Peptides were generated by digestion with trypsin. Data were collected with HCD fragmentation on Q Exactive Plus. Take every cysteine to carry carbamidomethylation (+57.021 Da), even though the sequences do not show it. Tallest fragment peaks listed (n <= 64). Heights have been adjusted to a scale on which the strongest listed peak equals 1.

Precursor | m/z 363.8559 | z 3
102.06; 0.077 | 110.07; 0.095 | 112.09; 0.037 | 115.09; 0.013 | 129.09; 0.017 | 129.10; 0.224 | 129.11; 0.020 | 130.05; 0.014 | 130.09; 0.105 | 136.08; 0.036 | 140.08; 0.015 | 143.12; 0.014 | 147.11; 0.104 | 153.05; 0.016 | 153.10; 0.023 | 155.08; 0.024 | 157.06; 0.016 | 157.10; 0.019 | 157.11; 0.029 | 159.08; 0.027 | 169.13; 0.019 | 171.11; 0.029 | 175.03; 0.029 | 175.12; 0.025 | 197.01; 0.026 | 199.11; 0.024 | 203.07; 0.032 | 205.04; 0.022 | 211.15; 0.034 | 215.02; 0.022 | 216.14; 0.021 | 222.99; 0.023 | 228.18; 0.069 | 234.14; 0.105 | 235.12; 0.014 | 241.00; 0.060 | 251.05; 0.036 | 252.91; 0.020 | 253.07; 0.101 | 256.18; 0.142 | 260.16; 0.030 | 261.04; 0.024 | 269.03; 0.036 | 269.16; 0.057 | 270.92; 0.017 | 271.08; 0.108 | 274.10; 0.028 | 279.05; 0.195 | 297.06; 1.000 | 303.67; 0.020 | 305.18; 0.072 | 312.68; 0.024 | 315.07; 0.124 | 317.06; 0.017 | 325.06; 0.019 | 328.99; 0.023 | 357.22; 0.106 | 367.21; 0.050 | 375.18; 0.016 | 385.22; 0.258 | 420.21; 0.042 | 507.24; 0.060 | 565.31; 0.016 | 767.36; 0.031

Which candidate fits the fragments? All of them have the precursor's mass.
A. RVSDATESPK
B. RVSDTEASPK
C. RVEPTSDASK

The answer is C. The b and y ion matches total 2 for A, 2 for B and 7 for C.

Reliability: very strong, 99%
Fragment ions: Imm-E = 102.06, Imm-R-NH3 = 112.09, y1-H2O+ = 129.10, a1+ = 129.11, y1-NH3+ = 130.09, y1+ = 147.11, y2-H2O+ = 216.14, a2+ = 228.18, y2+ = 234.14, b2+ = 256.18, internal-SDA = 274.10, y3+ = 305.18, a3+ = 357.22, b3-H2O+ = 367.21, b3+ = 385.22, y4+ = 420.21, y5+ = 507.24, b5-H2O+ = 565.31, b7-H2O+ = 767.36